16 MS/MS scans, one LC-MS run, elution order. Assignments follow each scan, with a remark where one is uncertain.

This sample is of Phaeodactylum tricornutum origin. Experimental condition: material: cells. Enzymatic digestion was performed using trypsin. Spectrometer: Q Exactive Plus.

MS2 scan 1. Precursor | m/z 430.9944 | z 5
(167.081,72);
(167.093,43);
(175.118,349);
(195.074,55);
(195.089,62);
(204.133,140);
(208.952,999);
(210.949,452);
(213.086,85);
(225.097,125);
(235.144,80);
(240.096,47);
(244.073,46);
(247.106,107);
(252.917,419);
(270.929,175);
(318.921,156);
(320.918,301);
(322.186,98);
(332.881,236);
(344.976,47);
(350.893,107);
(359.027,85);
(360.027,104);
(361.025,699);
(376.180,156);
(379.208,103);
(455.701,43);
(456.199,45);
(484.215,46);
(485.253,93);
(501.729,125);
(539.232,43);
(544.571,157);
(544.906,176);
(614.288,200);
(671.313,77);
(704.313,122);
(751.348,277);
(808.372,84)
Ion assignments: y1 = 175.118, y2 = 322.186, y3 = 485.253, y4 = 614.288, y5 = 751.348, y5++ = 376.180, y7++ = 501.729, y11++ = 704.313, y13+++ = 544.571, b2-H2O = 240.096, b8-H2O++ = 456.199, y13+++ iso1 = 544.906
Sequence: QEYVSHGQYGGH(cam)HEYFR
Reliability: 45%
Other possibilities: QEYVSH(cam)GQYGGHHEYFR (confidence 10%)
Neutral mass: 2149.936 Da

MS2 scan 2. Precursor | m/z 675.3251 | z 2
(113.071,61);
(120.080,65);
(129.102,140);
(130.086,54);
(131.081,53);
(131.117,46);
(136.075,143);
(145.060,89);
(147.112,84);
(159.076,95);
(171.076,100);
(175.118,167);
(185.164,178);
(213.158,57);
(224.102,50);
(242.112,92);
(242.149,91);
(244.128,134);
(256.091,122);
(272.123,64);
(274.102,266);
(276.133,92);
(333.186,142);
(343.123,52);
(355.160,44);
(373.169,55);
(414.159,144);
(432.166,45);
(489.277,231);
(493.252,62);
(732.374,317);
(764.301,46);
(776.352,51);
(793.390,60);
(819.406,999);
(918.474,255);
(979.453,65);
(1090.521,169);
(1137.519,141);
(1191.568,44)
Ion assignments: y1 = 175.118, y3 = 333.186, y5 = 489.277, y7 = 732.374, y8 = 819.406, y9 = 918.474, y10 = 1090.521, y11 = 1191.568, b2 = 159.076, b4 = 432.166, b3-H2O = 242.112, b4-H2O = 414.159, a2 = 131.081, int SG = 145.060, int VSG = 244.128, int TD(cam)-H2O = 256.091, int D(cam)V = 272.123, int TD(cam) = 274.102, int TD(cam)V-H2O = 355.160, int TD(cam)V = 373.169
Sequence: ASTD(cam)VSGWGVSAR
Reliability: 90%
Mods: carbamidomethylation on D4; Neutral mass: 1348.636 Da; Residues the ladder does not order: A1-S2, G7-W8, G9-V10, S11-A12

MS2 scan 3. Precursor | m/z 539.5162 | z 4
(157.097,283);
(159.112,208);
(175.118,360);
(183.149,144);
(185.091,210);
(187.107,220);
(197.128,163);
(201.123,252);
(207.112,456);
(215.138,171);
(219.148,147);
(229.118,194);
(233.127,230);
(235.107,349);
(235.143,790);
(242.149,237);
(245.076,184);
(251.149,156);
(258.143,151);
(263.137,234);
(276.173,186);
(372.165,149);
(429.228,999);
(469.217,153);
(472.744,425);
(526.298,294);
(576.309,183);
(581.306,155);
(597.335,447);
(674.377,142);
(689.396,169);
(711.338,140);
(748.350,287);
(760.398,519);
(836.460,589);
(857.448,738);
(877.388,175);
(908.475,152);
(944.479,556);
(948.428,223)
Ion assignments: y4 = 526.298, y5 = 597.335, y6 = 760.398, y7 = 857.448, y7++ = 429.228, y8 = 944.479, y8++ = 472.744, b2 = 276.173, b6 = 748.350, b7 = 877.388, b8 = 948.428, y2-H2O = 258.143, int SP-CO = 157.097, int VS-CO = 159.112, int SP = 185.091, int VS = 187.107, int VE-CO = 201.123, int AY-CO = 207.112, int VE = 229.118, int AY = 235.107, int YV-CO = 235.143, int ED = 245.076, int HL = 251.149, int YV = 263.137, int YAH = 372.165, int PYAH = 469.217
Sequence: FKVEEDEAYVSPYAHLEK via the M+1 peak
Reliability: 99%
Mods: none; Neutral mass: 2154.036 Da (M+1 peak); Residues the ladder does not order: F1-K2, V3-D6, Y9-V10, H15-K18

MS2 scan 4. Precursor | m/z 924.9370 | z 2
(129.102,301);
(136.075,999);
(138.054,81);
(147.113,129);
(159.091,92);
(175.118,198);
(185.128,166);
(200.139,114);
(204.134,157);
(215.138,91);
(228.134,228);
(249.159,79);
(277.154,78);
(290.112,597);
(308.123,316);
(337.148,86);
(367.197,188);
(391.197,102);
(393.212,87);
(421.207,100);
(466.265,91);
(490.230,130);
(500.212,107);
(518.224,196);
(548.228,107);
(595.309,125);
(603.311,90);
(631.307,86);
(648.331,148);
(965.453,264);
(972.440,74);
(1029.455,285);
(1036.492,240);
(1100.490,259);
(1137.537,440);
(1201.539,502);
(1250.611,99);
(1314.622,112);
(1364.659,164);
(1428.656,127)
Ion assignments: no ion series assigned
Sequence: unidentified
Neutral mass: 1847.859 Da

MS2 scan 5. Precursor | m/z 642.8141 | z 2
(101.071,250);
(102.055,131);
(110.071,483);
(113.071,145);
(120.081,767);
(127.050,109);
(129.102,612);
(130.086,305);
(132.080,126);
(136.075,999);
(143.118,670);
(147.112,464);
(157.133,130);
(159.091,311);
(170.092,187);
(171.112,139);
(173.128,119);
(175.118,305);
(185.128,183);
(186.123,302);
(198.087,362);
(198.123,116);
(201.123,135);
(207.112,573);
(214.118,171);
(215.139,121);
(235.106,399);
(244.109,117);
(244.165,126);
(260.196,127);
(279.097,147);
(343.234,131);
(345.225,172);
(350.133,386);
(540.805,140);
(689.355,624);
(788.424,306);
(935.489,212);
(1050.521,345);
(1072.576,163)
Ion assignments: y1 = 175.118, y5 = 689.355, y6 = 788.424, y7 = 935.489, y8 = 1050.521, b2 = 235.106, b3 = 350.133, a2 = 207.112, int YD = 279.097, imm Q = 101.071, imm F = 120.081, imm Y = 136.075
Sequence: AYDFVSQE(cam)LR
Reliability: 55%
Neutral mass: 1283.614 Da

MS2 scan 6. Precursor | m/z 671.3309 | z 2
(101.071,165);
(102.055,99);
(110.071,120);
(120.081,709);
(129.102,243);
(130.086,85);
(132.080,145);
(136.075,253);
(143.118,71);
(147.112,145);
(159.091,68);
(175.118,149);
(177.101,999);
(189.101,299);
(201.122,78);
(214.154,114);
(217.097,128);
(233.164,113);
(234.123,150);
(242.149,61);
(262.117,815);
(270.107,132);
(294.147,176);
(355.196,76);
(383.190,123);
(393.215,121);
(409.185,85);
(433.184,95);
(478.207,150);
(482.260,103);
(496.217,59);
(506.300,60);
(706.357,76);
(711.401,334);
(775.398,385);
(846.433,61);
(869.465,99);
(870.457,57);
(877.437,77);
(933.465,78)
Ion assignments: y1 = 147.112, y2 = 294.147, y3 = 393.215, y4 = 506.300, y7 = 775.398, y8 = 846.433, y9 = 933.465, b2 = 262.117, b3 = 409.185, b4 = 496.217, y1-H2O = 129.102, y1-NH3 = 130.086, y7-CH4SO = 711.401, y9-CH4SO = 869.465, b4-H2O = 478.207, a1 = 177.101, a2 = 234.123, int PGD = 270.107, int PGDI = 383.190, int PGDIV = 482.260, imm F = 120.081
Sequence: (cam)-FGFSAPGDIVM(ox)K
Reliability: 70%
Neutral mass: 1340.647 Da

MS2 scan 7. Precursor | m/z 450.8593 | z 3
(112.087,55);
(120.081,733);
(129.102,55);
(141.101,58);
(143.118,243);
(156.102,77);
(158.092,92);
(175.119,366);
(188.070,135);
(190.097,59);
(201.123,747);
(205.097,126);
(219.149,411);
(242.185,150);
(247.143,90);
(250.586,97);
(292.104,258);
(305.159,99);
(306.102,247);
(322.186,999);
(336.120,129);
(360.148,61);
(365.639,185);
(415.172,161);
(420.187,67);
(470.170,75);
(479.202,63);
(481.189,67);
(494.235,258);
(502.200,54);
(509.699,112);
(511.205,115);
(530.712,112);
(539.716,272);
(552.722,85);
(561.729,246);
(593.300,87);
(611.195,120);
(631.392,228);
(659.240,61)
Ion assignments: y1 = 175.119, y2 = 322.186, y4 = 494.235, y5 = 593.300, y9++ = 511.205, y10++ = 561.729, b6 = 611.195, y1-NH3 = 158.092, y2-NH3 = 305.159, y3-NH3 = 420.187, y9-H2O++ = 502.200, y10-H2O++ = 552.722, a2 = 201.123, int FV-CO = 219.149, int FV = 247.143, imm R-NH3 = 112.087, imm F = 120.081
Sequence: DITGGEFVGDFR and a calcium ion in place of two protons (+37.947 Da), position not fixed by the fragments
Reliability: 90%
Neutral mass: 1349.556 Da

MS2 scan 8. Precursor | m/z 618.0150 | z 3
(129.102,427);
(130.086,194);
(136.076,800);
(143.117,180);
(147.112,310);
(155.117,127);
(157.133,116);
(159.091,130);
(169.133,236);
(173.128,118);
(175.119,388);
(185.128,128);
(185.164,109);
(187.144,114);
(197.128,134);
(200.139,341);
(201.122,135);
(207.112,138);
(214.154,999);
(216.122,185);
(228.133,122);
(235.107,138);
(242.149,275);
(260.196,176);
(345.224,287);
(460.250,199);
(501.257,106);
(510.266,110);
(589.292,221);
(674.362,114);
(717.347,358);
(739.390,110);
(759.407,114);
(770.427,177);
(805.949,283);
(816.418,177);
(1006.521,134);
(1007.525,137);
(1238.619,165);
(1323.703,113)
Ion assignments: y1 = 147.112, y2 = 260.196, y3++ = 187.144, y12++ = 770.427, y13++ = 805.949, b2 = 242.149, y1-H2O = 129.102, y1-NH3 = 130.086, a2 = 214.154, imm W = 159.091
Sequence: (cam)-AIAPIRWDLEEQILK
Reliability: 35%
Neutral mass: 1851.023 Da

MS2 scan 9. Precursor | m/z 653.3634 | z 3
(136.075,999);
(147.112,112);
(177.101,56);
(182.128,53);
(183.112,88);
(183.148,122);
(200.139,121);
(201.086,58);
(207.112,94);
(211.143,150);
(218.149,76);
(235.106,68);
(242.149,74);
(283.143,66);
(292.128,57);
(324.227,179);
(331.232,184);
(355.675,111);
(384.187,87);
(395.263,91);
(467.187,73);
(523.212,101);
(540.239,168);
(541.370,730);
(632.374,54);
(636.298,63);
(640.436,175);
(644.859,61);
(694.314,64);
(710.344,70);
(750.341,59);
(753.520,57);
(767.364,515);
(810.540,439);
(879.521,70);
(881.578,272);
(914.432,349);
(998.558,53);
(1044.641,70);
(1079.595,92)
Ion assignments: y1 = 147.112, y2 = 218.149, y3 = 331.232, y5 = 541.370, y6 = 640.436, y7 = 753.520, y8 = 810.540, y9 = 881.578, y10 = 1044.641, b10 = 914.432, y2-H2O = 200.139, int PI-CO = 183.148, int YA-CO = 207.112, int PI = 211.143, int YA = 235.106, int AGL = 242.149, int YAG = 292.128, int PIL = 324.227, int PILA = 395.263, imm Y = 136.075
Sequence: MAAQEGIGGVYAGLVPILAK
Reliability: 40%
Neutral mass: 1957.068 Da

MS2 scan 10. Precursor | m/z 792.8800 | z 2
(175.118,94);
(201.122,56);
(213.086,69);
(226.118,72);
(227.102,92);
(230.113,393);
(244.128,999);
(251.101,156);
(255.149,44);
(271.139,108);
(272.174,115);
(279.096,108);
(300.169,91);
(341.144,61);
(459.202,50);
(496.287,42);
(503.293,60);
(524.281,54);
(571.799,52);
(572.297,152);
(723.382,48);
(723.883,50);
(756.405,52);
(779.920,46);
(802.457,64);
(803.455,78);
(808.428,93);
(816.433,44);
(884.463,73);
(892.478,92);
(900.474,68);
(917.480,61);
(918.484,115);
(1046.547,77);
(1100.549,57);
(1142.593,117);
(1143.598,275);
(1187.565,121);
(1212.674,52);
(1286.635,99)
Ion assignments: y1 = 175.118, y4 = 503.293, y6 = 802.457, y7 = 917.480, y9 = 1142.593, y9++ = 571.799, b2 = 279.096, a2 = 251.101, y9++ iso1 = 572.297, y6 iso1 = 803.455, y7 iso1 = 918.484, y9 iso1 = 1143.598
Sequence: DYYPQDWLTQVR via the M+1 peak
Reliability: 99%
Mods: none; Neutral mass: 1583.745 Da (M+1 peak); Residues the ladder does not order: D1-Y2, P4-Q5, W7-L8, T9-V11

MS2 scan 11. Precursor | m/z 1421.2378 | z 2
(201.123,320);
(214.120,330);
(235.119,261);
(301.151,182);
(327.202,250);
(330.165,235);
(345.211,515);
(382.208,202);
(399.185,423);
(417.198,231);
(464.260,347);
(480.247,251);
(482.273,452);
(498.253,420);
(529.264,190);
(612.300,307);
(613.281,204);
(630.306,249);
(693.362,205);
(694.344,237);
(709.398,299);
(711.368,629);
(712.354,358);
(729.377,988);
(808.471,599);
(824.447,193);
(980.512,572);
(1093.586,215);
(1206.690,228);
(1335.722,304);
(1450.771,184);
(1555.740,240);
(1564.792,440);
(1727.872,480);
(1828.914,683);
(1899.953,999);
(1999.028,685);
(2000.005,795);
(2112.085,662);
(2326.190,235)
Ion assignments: y3 = 345.211, y4 = 482.273, y6 = 709.398, y7 = 808.471, y9 = 980.512, y10 = 1093.586, y11 = 1206.690, y12 = 1335.722, y13 = 1450.771, y14 = 1564.792, y15 = 1727.872, y16 = 1828.914, y17 = 1899.953, y18 = 1999.028, y19 = 2112.085, b2 = 201.123, b3 = 330.165, b4 = 417.198, b6 = 630.306, b7 = 729.377, y3-H2O = 327.202, y4-H2O = 464.260, b4-H2O = 399.185, b5-H2O = 498.253, b6-H2O = 612.300, b6-NH3 = 613.281, b7-H2O = 711.368, b7-NH3 = 712.354, b8-H2O = 824.447, int VN = 214.120, int HP = 235.119, int SVN = 301.151
Sequence: SIESVNVIVATYNDELLGDVQVHPTK via the M+1 peak
Reliability: 99%
Mods: none; Neutral mass: 2840.461 Da (M+1 peak); Residues the ladder does not order: S1-I2, V5-N6, G18-D19, Q21-V22, P24-K26

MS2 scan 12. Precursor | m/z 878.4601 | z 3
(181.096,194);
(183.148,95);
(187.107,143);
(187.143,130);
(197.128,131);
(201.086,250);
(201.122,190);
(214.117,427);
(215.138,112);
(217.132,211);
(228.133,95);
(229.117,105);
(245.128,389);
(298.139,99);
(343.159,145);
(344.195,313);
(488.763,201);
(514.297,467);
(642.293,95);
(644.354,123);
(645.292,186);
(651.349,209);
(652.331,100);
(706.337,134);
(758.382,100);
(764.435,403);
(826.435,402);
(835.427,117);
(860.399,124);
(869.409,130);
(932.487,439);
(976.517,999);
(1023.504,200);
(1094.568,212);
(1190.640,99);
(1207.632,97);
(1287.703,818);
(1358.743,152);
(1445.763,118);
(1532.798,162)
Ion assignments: y4 = 514.297, y5 = 651.349, y6 = 764.435, y8 = 976.517, y8++ = 488.763, y10 = 1190.640, y11 = 1287.703, y11++ = 644.354, y12 = 1358.743, y13 = 1445.763, y14 = 1532.798, b3 = 214.117, b4 = 343.159, y14-NH3++ = 758.382, int TL-CO = 187.143, int TL-H2O = 197.128, int AE = 201.086, int LS = 201.122, int TL = 215.138, int PF-CO = 217.132, int DL = 229.117, int PF = 245.128, int AEP = 298.139, int PFV = 344.195
Sequence: AAAEPFVWDLSSAPTLPDLHPLER via the M+1 peak
Reliability: 90%
Mods: none; Neutral mass: 2632.358 Da (M+1 peak); Residues the ladder does not order: P5-L10, T15-L16, P17-D18, P21-R24

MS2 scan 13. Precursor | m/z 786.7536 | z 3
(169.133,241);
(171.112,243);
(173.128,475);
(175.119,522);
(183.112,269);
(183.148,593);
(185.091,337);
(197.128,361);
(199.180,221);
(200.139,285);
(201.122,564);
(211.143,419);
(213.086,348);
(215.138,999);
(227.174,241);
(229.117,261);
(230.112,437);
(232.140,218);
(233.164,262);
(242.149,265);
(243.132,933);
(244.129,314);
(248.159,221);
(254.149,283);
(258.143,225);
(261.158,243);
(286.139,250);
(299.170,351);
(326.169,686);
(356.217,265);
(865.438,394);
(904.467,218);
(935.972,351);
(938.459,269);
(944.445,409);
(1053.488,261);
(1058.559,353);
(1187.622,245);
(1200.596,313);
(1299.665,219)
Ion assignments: y1 = 175.119, y7 = 944.445, y10 = 1200.596, y11 = 1299.665, b2 = 201.122, b9 = 1058.559, b2-H2O = 183.112, a2 = 173.128, int LAN = 299.170
Sequence: TVM(ox)IWLANLVGAKPDWEELR via the M+1 peak
Reliability: 40%
Other possibilities: TVMIW(ox)LANLVGAKPDWEELR via the M+1 peak (confidence 30%)
Neutral mass: 2357.239 Da (M+1 peak)

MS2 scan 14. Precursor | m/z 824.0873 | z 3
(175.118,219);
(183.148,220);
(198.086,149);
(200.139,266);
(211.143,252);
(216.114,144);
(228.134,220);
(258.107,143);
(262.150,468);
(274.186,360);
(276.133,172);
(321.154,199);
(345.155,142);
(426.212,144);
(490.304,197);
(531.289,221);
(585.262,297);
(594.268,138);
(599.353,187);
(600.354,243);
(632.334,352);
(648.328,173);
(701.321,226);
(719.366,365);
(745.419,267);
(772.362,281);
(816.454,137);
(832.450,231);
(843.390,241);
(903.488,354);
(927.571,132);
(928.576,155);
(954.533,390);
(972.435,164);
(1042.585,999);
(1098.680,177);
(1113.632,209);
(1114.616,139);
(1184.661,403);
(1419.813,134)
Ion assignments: y1 = 175.118, y2 = 262.150, y6 = 648.328, y7 = 719.366, y8 = 832.450, y10 = 1042.585, y11 = 1113.632, y12 = 1184.661, b2 = 345.155, b5 = 701.321, b6 = 772.362, b7 = 843.390, b8 = 972.435, b3-H2O = 426.212, a1 = 216.114, int PL-CO = 183.148, int VQ-CO = 200.139, int PL = 211.143, int VQ = 228.134, int QE = 258.107
Sequence: (cam)-WTVQEAAEQSVAAPLIAASLDSR
Reliability: 70%
Neutral mass: 2469.240 Da

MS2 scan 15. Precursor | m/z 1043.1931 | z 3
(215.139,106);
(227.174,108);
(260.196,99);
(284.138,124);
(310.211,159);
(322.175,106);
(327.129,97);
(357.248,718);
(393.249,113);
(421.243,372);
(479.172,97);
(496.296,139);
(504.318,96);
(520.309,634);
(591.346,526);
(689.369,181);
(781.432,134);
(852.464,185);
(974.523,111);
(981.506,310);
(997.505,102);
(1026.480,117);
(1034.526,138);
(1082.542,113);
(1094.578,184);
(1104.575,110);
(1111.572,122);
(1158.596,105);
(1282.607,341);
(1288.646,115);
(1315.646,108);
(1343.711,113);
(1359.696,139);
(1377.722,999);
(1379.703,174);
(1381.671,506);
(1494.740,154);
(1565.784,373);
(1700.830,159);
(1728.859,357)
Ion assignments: y4 = 496.296, y7 = 781.432, y8 = 852.464, y9 = 981.506, y10 = 1094.578, y12 = 1377.722, y12++ = 689.369, b4 = 479.172, y12-H2O = 1359.696, y21-H2O++ = 1158.596, int PLV = 310.211
Sequence: YEGEINSSC(cam)VSTPLVLPWIEAGLDALHR via the M+1 peak
Reliability: 90%
Mods: carbamidomethylation on C9; Neutral mass: 3126.557 Da (M+1 peak); Residues the ladder does not order: Y1-E4, I5-L16, P17-W18, G22-D24, A25-R28

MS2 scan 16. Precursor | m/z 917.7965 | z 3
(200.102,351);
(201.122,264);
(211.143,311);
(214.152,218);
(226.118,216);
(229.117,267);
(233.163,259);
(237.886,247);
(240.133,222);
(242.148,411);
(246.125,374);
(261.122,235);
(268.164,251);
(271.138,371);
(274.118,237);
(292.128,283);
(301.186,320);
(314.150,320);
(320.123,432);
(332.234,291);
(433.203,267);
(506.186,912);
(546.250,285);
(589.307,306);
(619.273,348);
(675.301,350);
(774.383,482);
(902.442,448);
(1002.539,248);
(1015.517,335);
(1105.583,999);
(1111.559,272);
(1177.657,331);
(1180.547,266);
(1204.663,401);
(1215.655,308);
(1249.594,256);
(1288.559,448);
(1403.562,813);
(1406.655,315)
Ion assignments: y3 = 301.186, y6 = 675.301, y8 = 902.442, y9 = 1015.517, b2 = 200.102, b3 = 271.138, b7 = 774.383, y10-NH3 = 1111.559
Sequence: AQALFDQASEILGYDLLQVC(cam)VDGPK via the M+1 peak
Reliability: 90%
Mods: carbamidomethylation on C20; Neutral mass: 2750.368 Da (M+1 peak); Residues the ladder does not order: A1-Q2, L4-Q7, A8-L16, Q18-V19, C20-D22, G23-K25